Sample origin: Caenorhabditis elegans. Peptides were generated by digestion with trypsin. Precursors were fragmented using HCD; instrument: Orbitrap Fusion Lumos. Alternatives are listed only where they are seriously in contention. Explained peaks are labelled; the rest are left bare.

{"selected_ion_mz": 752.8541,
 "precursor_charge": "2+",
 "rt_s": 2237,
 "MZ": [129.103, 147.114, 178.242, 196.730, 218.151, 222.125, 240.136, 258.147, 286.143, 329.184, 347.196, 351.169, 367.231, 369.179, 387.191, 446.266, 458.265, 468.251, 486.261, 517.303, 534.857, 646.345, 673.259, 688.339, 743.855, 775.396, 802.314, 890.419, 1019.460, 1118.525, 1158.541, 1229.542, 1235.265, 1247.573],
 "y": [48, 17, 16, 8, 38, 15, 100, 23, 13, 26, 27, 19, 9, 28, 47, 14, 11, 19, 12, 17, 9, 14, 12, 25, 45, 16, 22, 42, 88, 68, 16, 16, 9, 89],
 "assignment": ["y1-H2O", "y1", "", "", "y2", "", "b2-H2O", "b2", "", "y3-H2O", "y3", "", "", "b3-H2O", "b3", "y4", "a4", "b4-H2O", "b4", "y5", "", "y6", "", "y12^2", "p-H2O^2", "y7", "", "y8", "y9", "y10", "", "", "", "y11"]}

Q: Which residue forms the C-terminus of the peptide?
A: Lysine, i.e. K.

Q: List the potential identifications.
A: EKEVEDEEAVEAK
Reliability: 0.99

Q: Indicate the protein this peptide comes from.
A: Heat shock protein 90 (hsp-90, Q18688), residues 215 to 227.